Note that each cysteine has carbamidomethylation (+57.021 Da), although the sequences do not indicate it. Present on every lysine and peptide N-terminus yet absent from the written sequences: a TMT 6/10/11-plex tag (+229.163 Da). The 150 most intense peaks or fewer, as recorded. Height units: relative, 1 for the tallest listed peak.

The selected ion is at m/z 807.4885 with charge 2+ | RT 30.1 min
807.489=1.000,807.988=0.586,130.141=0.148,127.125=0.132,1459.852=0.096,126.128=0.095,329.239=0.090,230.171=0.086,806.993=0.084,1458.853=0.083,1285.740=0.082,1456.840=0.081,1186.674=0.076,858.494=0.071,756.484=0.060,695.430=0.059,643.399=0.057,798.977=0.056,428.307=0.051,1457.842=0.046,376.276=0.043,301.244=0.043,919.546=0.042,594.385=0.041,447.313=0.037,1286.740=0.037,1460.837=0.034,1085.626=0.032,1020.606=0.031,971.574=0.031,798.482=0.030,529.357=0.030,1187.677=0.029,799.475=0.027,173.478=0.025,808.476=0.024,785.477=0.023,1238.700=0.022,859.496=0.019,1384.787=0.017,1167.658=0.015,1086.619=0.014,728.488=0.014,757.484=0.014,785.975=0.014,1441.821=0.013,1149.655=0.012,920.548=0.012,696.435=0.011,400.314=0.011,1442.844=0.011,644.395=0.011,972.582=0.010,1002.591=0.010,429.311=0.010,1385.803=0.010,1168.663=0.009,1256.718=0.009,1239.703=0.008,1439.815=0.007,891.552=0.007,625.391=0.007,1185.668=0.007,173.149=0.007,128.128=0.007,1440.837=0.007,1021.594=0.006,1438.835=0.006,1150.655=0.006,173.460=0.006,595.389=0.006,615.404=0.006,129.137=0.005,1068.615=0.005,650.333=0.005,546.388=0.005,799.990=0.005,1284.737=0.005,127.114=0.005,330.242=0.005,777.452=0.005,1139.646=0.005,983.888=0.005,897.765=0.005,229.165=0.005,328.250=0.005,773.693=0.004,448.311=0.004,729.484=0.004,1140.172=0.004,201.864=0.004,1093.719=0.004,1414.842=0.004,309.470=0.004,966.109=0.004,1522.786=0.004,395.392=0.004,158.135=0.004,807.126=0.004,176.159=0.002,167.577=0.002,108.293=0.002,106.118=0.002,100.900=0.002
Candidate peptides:
1. VVTNLYTFAK | 99%
Modifications: only the fixed ones
Molecular formula: C71[13C]8H126N14[15N]2O19
Calculated mass: 1612.9594 Da
Error: +1.9 ppm
Matched intensity: 81%
Bonds covered: 9 of 9
From protein: Flagellar associated protein (CHLRE_02g081050v5, A0A2K3E0J7)
Precursor neutral mass: 1612.962 Da
Order taken from the database: none
Interpreted peaks:
- reporter, 126.128
- reporter, 127.125
- reporter, 128.128
- reporter, 129.137
- reporter, 130.141
- whole tag, 230.171
- a1, 301.244
- b1, 329.239
- b1 13C, 330.242
- y1, 376.276
- a2, 400.314
- b2, 428.307
- b2 13C, 429.311
- y2, 447.313
- b3, 529.357
- y3, 594.385
- y3 13C, 595.389
- a4, 615.404
- b4-H2O, 625.391
- b4, 643.399
- y4, 695.430
- y4 13C, 696.435
- a5, 728.488
- b5, 756.484
- b5 13C, 757.484
- parent-H2O++, 798.482
- parent-NH3++, 798.977
- parent-NH3++ 13C, 799.475
- parent++, 807.489
- parent++ 13C, 807.988
- y5, 858.494
- y5 13C, 859.496
- a6, 891.552
- b6, 919.546
- b6 13C, 920.548
- y6, 971.574
- y6 13C, 972.582
- b7-H2O, 1002.591
- y7, 1085.626
- b8-H2O, 1149.655
- b8-H2O 13C, 1150.655
- b8, 1167.658
- b8 13C, 1168.663
- y8, 1186.674
- y8 13C, 1187.677
- b9, 1238.700
- b9 13C, 1239.703
- y9, 1285.740
- y9 13C, 1286.740

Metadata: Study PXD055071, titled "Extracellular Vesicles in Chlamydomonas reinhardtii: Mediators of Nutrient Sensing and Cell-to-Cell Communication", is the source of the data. organism=Chlamydomonas reinhardtii. Experimental condition: material: extracellular vesicles from culture medium. Proteolysis: trypsin. Fragmentation by HCD; spectra measured on Orbitrap Fusion.